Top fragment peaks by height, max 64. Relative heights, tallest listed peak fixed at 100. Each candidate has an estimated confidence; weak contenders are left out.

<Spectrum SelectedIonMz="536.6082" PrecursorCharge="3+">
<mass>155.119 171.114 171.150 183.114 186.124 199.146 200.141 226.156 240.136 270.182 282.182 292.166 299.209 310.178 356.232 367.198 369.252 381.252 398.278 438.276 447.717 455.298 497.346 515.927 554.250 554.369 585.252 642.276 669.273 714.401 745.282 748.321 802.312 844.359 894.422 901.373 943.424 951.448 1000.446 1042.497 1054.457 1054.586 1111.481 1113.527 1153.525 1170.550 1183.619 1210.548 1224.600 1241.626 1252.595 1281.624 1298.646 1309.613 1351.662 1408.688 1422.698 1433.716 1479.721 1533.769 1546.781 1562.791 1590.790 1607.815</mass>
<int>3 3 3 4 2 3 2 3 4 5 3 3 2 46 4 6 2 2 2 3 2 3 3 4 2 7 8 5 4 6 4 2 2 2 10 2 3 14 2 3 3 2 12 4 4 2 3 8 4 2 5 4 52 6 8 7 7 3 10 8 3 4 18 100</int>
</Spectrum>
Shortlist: {"(cam)-KAVVVC(cam)PKDEDYK": 0.30, "K(cam)AVVVC(cam)PKDEDYK": 0.20, "KAVVVC(cam)PK(cam)DEDYK": 0.05}
Measured neutral mass: 1606.803 Da
Ions assigned for the leading candidate: 186.124: b1+; 240.136: b2-NH3+; 270.182: AVV internal; 292.166: y2-H2O+; 310.178: y2+; 356.232: b3+; 369.252: AVVV internal; 438.276: b4-NH3+; 447.717: y7++; 455.298: b4+; 554.250: y4+; 554.369: b5+; 585.252: PKDED internal; 669.273: y5+; 714.401: b6+; 748.321: PKDEDY internal; 894.422: y7+; 1054.457: y8+; 1054.586: b9+; 1153.525: y9+; 1183.619: b10+; 1252.595: y10+; 1281.624: b11-NH3+; 1298.646: b11+; 1351.662: y11+; 1422.698: y12+; 1607.815: precursor+

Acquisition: The sample comes from Homo sapiens. Cleavage enzyme: trypsin. The experiment used Orbitrap Exploris 480 as its mass spectrometer. Fragments with a clear isotope pattern were recalculated as singly charged ions.